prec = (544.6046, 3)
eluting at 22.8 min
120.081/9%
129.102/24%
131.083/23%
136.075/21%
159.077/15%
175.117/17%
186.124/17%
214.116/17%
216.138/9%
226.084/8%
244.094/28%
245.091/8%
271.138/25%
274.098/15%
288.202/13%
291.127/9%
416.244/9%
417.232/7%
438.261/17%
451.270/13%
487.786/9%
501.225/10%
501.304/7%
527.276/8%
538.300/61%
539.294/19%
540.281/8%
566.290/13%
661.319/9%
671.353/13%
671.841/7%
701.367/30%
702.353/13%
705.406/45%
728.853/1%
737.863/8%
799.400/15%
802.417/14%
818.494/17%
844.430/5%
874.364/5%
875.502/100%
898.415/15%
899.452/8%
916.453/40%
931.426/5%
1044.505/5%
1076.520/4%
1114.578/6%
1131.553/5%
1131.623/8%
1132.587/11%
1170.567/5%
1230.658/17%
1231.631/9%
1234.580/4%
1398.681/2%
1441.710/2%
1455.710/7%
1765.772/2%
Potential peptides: {"SADQVSKNTYSYLR": "confident"}
Modified residues: none
Chemical formula: C70H110N20O25
Theoretical neutral mass: 1630.7951 Da
Error: -1.9 ppm
Intensity explained: 36%
Residues whose order the peaks leave open: S1-A2, D3-Q4, S6-K7
Peak identities: 131.08 [a(2)]; 136.08 [imm Y]; 159.08 [b(2)]; 175.12 [y(1)]; 288.20 [y(2)]; 451.27 [y(3)]; 501.23 [b(5)]; 538.30 [y(4)]; 566.29 [y(9)^2]; 671.35 [y(11)-NH3^2]; 701.37 [y(5)]; 728.85 [y(12)-NH3^2]; 802.42 [y(6)]; 916.45 [y(7)]; 1076.52 [b(10)-H2O]; 1230.66 [y(10)]; 1455.71 [y(12)-H2O]

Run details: The sample analysed here came from Cyprinus carpio. Conditions of this sample: material: skin mucus; treatment: non-exposed control; group: non-exposed control. The sample was digested using trypsin. Acquisition was done on TripleTOF 5600.